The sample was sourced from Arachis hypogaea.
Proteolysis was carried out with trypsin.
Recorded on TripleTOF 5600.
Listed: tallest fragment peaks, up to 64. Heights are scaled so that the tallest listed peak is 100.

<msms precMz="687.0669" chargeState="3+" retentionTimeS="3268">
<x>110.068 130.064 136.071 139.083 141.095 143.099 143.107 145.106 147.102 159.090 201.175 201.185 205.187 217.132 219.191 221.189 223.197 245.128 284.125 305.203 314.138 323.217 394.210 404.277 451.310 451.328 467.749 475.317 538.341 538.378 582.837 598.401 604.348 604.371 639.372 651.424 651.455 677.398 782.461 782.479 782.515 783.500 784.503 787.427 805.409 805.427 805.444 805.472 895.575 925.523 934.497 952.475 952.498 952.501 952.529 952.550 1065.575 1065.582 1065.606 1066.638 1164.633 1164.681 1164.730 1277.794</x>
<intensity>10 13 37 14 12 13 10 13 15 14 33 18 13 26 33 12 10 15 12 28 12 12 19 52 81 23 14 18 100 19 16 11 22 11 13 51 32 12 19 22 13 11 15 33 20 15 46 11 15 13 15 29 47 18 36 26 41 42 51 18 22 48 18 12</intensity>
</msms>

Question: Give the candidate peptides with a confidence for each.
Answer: [iTRAQ8plex]-VAENSFIVIMLSK[iTRAQ8plex] - confident, 99%

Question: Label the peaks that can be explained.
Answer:
404.277 b1
451.310 y1
475.317 b2
538.341 y2
604.371 b3
651.424 y3
782.479 y4
787.427 b5-H2O
805.444 b5
895.575 y5
934.497 b6-H2O
952.501 b6
1065.582 b7